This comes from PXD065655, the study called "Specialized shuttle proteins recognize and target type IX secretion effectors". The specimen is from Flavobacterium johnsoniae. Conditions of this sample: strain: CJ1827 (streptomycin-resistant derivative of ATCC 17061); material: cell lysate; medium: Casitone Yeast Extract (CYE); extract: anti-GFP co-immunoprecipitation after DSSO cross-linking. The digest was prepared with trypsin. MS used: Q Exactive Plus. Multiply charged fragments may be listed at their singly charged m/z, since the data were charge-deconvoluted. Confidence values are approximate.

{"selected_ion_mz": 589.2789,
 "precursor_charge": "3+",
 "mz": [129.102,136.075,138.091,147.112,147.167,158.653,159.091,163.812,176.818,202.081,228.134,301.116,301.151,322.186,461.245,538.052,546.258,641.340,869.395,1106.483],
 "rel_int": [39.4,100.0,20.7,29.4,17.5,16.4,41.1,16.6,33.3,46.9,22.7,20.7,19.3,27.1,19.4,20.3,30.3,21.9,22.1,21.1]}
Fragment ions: 202.081 is b2; 546.258 is y5; 641.340 is y6-H2O; 1106.483 is y10; 301.116 is int(NGE); 301.151 is b3
Possible peptides: {"SNVLVM(ox)GTC(cam)ELNGEAR": 0.55, "SNVLVM(ox)GTC(cam)EINGEAR": 0.35}
The I/L forms fit the peaks equally well.